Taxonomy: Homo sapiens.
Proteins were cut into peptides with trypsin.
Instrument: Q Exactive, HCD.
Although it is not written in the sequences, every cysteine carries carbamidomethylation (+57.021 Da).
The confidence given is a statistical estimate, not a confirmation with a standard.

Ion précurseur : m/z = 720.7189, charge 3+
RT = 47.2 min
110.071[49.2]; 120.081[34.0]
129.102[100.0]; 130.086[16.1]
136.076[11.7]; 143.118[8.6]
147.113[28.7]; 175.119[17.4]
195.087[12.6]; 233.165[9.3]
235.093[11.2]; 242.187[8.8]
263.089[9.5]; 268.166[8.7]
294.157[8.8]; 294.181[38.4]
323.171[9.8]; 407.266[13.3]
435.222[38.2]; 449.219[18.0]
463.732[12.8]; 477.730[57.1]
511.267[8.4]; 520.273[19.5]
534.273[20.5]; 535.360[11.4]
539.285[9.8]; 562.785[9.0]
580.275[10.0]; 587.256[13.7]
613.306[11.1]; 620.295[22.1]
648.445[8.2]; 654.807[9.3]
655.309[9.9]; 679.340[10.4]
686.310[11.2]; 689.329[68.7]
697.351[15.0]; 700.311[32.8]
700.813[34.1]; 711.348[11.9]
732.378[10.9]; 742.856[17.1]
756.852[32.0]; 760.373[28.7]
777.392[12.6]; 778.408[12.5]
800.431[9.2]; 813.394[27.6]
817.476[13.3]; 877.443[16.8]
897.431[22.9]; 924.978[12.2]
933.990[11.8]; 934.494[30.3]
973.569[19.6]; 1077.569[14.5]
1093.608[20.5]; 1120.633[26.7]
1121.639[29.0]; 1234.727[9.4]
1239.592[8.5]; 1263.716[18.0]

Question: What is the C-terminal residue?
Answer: It is lysine (K).

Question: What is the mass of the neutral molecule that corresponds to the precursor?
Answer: Take the m/z, subtract 1.00728, multiply what remains by 3, and you get 2159.135 Da.

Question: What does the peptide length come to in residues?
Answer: It has 19 residues.

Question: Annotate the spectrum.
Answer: 147.113 [y1 +K] | 294.181 [y2 +F] | 407.266 [y3 +I] | 535.360 [y4 +K] | 648.445 [y5 +I] | 1093.608 [y9] | 1263.716 [y11 +GL] | 613.306 [b6] | 760.373 [b7 +F] | 897.431 [b8 +H] | 449.219 [b8++] | 477.730 [b9++ +G] | 534.273 [b10++ +L] | 562.785 [b11++ +G] | 1239.592 [b12 +D] | 620.295 [b12++] | 700.311 [b13++ +C] | 756.852 [b14++ +I] | 813.394 [b15++ +I] | 877.443 [b16++ +K] | 933.990 [b17++ +I] | 129.102 [y1-H2O] | 130.086 [y1-NH3] | 924.978 [b17-H2O++] | 732.378 [a7] | 195.087 [int HG] | 242.187 [int IK] | 110.071 [immonium H] | 120.081 [immonium F] | 700.813 [b13++ iso1]

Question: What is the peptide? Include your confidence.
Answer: GAAQREFHGLGDCIIKIFK [firm, 99%]

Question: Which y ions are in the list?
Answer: y1, y2, y3, y4, y5, y9 and y11.

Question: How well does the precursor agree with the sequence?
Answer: Theoretical m/z 720.7176; mass error +1.8 ppm.

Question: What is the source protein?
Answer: ADP/ATP translocase 1 (SLC25A4, P12235), residues 148 to 166.